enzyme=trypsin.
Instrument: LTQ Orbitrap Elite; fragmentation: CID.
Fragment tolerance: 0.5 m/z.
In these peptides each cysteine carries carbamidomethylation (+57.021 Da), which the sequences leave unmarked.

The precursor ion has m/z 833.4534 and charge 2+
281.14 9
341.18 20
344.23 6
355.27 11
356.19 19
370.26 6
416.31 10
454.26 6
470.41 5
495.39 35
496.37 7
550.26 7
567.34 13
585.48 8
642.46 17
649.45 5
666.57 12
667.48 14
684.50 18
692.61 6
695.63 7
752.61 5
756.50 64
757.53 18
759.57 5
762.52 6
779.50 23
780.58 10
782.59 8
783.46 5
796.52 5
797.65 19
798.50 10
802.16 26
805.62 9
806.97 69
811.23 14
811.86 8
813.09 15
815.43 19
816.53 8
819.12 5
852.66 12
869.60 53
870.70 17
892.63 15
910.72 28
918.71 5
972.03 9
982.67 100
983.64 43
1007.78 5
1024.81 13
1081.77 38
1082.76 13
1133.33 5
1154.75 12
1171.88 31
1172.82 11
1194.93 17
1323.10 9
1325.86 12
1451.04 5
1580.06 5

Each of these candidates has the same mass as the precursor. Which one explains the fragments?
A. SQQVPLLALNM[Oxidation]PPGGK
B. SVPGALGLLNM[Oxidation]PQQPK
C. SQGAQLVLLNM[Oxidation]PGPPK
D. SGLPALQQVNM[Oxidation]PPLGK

Pick C, SQGAQLVLLNM[Oxidation]PGPPK. Number of matched b and y ions: 3 for A, 3 for B, 18 for C and 2 for D.

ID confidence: 99%
Peaks accounted for:
344.23 b4
454.26 b5-H2O
495.39 y5
496.37 y5 M+1
567.34 b6-H2O
585.48 b6
642.46 y6
666.57 b7-H2O
667.48 b7-NH3
684.50 b7
756.50 y7
757.53 y7 M+1
779.50 b8-H2O
797.65 b8
798.50 b8 M+1
869.60 y8
870.70 y8 M+1
892.63 b9-H2O
910.72 b9
982.67 y9
983.64 y9 M+1
1007.78 b10-NH3
1024.81 b10
1081.77 y10
1082.76 y10 M+1
1154.75 b11-NH3
1171.88 b11
1172.82 b11 M+1
1194.93 y11
1325.86 b13
1451.04 y14